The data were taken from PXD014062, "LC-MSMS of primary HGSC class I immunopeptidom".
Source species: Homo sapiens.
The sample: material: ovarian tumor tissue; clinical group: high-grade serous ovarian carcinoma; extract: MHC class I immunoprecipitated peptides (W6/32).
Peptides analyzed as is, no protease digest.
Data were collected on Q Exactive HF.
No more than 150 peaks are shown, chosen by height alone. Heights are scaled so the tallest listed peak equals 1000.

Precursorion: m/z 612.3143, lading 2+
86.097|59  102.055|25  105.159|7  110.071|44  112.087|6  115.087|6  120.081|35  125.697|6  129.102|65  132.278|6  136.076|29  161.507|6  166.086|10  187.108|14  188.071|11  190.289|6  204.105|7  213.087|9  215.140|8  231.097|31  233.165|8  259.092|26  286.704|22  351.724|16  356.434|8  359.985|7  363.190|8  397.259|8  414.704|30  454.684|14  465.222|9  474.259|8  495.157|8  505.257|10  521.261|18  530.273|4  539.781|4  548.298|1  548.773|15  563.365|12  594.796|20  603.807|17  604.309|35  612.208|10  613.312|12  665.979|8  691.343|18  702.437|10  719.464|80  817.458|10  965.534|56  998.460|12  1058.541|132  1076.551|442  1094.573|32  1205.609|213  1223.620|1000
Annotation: 166.086 y1+ +F | 563.365 y4+ +KLR | 719.464 y5+ +R | 965.534 y7+ +MD | 1094.573 y8+ +E | 259.092 b2+ +EE | 1058.541 b8+ | 702.437 y5-NH3+ | 351.724 y5-NH3++ | 817.458 y6-NH3+ | 474.259 y7-H2O++ | 1076.551 y8-H2O+ | 521.261 b8-NH3++ | 102.055 a1+ | 231.097 a2+ | 603.807 parent-NH3++ | 1223.620 parent+ | 86.097 imm. L/I | 112.087 imm. R-NH3 | 120.081 imm. F
Top hit: EEMDRKLRF 0.99
Elemental formula: C52H86N16O16S
Precursor error: +1.0 ppm
Taxon: Homo sapiens